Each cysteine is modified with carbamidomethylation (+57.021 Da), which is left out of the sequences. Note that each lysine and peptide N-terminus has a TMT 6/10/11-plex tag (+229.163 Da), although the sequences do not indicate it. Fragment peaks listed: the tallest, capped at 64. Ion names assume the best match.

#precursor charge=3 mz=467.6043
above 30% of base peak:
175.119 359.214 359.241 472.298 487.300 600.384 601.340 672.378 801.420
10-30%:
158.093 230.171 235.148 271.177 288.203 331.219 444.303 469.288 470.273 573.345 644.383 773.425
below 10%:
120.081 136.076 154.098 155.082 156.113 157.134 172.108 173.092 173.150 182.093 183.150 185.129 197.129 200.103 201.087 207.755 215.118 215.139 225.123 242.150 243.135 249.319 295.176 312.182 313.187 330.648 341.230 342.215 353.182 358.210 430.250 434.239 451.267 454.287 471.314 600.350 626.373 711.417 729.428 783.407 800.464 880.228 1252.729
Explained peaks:
175.119  y1 +R
288.203  y2 +L
359.241  y3 +A
487.300  y4 +Q
600.384  y5 +I
729.428  y6 +E
800.464  y7 +A
359.214  b1 +E
472.298  b2 +I
601.340  b3 +E
672.378  b4 +A
801.420  b5 +E
158.093  y1-NH3
271.177  y2-NH3
341.230  y3-H2O
342.215  y3-NH3
469.288  y4-H2O
470.273  y4-NH3
711.417  y6-H2O
454.287  b2-H2O
783.407  b5-H2O
331.219  a1
444.303  a2
573.345  a3
644.383  a4
773.425  a5
157.134  AL-CO internal
172.108  QA-CO internal
173.092  EA-CO internal
185.129  AL internal
200.103  QA internal
201.087  EA internal
215.139  IE-CO internal
225.123  IE-H2O internal
242.150  IQ internal
243.135  IE internal
313.187  IQA internal
230.171  whole tag
Call: EIEAEIQALR
Conf.: confident
Modified residues: only the fixed ones
Theoretical neutral mass: 1399.7874 Da
Error: +2.6 ppm
Bond coverage: 9 of 9
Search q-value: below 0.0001
Protein: Neurofilament medium polypeptide (Nefm, P08553)
Location: 126-135
Protein's organism: Mus musculus
Observed mass: 1399.791 Da
Stretches of unproven order: none

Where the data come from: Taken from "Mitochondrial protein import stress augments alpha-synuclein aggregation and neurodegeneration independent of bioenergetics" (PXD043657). The material is from Mus musculus. Sample details: material: spinal cord, Triton X-100 insoluble fraction; extract: 0.5% Triton X-100 insoluble fraction. Digestion: trypsin. Instrument: Orbitrap Fusion Lumos.